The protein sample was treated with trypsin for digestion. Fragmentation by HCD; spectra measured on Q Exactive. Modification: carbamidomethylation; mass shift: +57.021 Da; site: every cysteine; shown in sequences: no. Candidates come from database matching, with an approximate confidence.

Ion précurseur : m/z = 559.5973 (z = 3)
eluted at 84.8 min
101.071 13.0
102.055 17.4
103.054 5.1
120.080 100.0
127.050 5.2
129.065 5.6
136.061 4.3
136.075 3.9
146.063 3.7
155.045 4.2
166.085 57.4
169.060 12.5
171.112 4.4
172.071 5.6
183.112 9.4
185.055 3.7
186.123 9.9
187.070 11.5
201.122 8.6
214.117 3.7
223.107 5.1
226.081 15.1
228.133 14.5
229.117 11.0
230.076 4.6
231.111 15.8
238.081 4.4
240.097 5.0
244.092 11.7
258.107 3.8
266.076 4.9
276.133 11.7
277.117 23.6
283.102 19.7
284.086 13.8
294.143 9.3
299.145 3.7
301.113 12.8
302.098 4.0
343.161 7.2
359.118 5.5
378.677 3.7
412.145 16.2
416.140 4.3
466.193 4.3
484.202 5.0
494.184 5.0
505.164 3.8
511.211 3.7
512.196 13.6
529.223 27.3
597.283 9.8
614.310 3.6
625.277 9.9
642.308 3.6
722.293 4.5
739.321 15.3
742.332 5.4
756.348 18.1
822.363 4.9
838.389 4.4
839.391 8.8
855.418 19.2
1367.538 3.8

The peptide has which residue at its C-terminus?
Phenylalanine [F].

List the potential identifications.
LGEDNINVVEGNEQF
Assignment confidence: near certain, 99%

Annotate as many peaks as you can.
166.085: y1, 294.143: y2, 822.363: y7, 171.112: b2, 529.223: b5, 642.308: b6, 756.348: b7, 855.418: b8, 276.133: y2-H2O, 277.117: y2-NH3, 511.211: b5-H2O, 512.196: b5-NH3, 625.277: b6-NH3, 739.321: b7-NH3, 838.389: b8-NH3, 614.310: a6, 169.060: int(GE-H2O), 172.071: int(GN), 186.123: int(NV-CO), 187.070: int(GE), 201.122: int(VE-CO), 214.117: int(NV), 226.081: int(NE-H2O), 228.133: int(NI), 229.117: int(VE), 230.076: int(DN), 240.097: int(EQ-H2O), 244.092: int(NE), 258.107: int(EQ), 283.102: int(EGN-H2O), 284.086: int(GED-H2O), 301.113: int(EGN), 302.098: int(GED), 343.161: int(DNI), 359.118: int(EDN), 416.140: int(GEDN), 101.071: imm Q, 102.055: imm E, 120.080: imm F

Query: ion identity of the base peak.
m/z 120.080, ion imm F, the immonium ion of phenylalanine.

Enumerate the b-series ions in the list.
b2, b5, b6, b7 and b8.

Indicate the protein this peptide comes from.
Serine protease 1 (PRSS1, P00760, Bos taurus), residues 73 to 87.